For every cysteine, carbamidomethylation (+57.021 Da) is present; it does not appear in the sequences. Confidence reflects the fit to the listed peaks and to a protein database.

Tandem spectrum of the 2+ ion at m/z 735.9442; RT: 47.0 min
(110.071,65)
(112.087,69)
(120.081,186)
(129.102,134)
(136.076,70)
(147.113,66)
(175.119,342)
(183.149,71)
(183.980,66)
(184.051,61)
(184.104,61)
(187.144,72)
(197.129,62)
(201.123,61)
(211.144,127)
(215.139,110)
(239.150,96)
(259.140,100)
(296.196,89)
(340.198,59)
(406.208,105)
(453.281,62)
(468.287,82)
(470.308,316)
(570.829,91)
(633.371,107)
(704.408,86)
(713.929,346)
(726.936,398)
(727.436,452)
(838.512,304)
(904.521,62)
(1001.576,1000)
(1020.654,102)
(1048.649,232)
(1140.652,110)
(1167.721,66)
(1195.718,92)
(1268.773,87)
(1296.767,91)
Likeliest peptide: LTVRPSLAPLFTR (prob. 99%)
Chemical formula: C68H115N19O17
Error: +1.4 ppm
Backbone bonds with an ion: 9 of 12
Protein match: Striated muscle preferentially expressed protein kinase (SPEG, Q15772)
Protein positions: 1056-1068
Fragment matches: 112.087 imm R-17 | 120.081 imm F | 175.119 y1 | 183.149 internal PL-28 | 187.144 a2 | 197.129 b2-18 | 201.123 internal TV | 211.144 internal PL | 215.139 b2 | 259.140 y2-17 | 296.196 b3-18 | 406.208 y3-17 | 453.281 b4-17 | 468.287 b9^2 | 470.308 b4 | 570.829 y10-17^2 | 633.371 y5 | 704.408 y6 | 726.936 prec-18^2 | 727.436 prec-18^2+i | 838.512 b8 | 904.521 y8 | 1001.576 y9 | 1020.654 a10 | 1048.649 b10 | 1140.652 y10-17 | 1167.721 a11 | 1195.718 b11 | 1268.773 a12 | 1296.767 b12

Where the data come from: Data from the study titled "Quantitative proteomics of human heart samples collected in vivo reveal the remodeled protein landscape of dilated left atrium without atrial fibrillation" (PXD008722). Material from Homo sapiens was analysed. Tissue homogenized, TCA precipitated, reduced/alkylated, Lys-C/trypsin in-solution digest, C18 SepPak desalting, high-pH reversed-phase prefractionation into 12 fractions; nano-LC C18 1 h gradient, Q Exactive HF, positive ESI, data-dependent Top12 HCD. Digest: trypsin. Precursor fragmentation: HCD.